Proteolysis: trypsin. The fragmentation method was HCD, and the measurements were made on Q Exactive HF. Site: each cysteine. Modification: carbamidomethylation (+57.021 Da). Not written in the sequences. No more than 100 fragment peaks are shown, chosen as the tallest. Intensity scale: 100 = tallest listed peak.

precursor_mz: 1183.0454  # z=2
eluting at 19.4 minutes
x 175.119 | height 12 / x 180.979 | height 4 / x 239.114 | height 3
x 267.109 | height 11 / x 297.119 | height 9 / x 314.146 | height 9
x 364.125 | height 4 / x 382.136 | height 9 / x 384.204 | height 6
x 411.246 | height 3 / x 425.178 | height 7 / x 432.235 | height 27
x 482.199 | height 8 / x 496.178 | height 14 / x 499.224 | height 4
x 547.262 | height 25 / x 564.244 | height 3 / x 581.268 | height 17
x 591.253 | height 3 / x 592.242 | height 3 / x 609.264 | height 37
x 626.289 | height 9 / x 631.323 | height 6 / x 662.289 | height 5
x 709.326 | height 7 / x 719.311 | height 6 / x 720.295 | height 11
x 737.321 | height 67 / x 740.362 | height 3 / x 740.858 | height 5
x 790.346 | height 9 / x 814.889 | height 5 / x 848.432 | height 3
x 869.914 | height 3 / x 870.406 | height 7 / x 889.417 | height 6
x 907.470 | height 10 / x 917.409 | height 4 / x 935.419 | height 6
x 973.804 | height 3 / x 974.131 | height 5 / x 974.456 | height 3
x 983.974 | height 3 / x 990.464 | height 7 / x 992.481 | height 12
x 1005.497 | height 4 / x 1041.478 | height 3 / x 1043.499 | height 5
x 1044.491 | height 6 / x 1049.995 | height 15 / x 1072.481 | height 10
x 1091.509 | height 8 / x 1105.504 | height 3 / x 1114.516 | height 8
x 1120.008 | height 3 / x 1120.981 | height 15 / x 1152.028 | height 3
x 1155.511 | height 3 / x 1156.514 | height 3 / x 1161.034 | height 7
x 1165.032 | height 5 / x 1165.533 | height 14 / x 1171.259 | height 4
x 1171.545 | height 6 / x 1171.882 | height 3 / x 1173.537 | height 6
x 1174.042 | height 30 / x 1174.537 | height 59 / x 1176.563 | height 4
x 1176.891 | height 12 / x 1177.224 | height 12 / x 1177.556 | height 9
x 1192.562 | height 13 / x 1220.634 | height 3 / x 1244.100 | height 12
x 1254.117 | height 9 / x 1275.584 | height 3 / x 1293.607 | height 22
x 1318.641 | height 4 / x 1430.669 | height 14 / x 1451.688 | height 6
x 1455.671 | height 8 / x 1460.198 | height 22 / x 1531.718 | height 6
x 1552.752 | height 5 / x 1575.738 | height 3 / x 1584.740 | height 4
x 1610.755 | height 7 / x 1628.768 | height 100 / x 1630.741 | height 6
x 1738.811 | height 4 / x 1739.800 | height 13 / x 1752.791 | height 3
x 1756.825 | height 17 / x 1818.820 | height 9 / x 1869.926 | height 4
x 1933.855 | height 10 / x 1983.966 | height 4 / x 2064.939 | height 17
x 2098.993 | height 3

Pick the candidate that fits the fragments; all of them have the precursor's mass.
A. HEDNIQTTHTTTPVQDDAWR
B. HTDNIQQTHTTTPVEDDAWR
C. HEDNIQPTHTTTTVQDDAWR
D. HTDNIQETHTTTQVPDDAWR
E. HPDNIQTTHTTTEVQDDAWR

C, namely HEDNIQPTHTTTTVQDDAWR. Series b and y, matched ions: 23 for A, 10 for B, 32 for C, 10 for D and 11 for E.

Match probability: 99%
Annotated peaks: 175.119 -> y1 | 239.114 -> a2 | 267.109 -> b2 | 364.125 -> b3-H2O | 382.136 -> b3 | 432.235 -> y3 | 496.178 -> b4 | 547.262 -> y4 | 581.268 -> a5 | 591.253 -> b5-H2O | 592.242 -> b5-NH3 | 609.264 -> b5 | 662.289 -> y5 | 709.326 -> a6 | 719.311 -> b6-H2O | 720.295 -> b6-NH3 | 737.321 -> b6 | 790.346 -> y6 | 814.889 -> y14²⁺ | 869.914 -> y15-H2O²⁺ | 870.406 -> y15-NH3²⁺ | 889.417 -> y7 | 917.409 -> b8-H2O | 935.419 -> b8 | 983.974 -> y17-NH3²⁺ | 990.464 -> y8 | 992.481 -> y17²⁺ | 1041.478 -> y18-NH3²⁺ | 1044.491 -> a9 | 1049.995 -> y18²⁺ | 1072.481 -> b9 | 1091.509 -> y9 | 1105.504 -> y19-H2O²⁺ | 1114.516 -> y19²⁺ | 1155.511 -> b10-H2O | 1156.514 -> b10-H2O iso1 | 1173.537 -> b10 | 1174.042 -> parent-H2O²⁺ | 1174.537 -> parent-NH3²⁺ | 1192.562 -> y10 | 1293.607 -> y11 | 1430.669 -> y12 | 1531.718 -> y13 | 1575.738 -> b14 | 1610.755 -> y14-H2O | 1628.768 -> y14 | 1738.811 -> y15-H2O | 1739.800 -> y15-NH3 | 1756.825 -> y15 | 1818.820 -> b16 | 1869.926 -> y16 | 1933.855 -> b17 | 1983.966 -> y17 | 2098.993 -> y18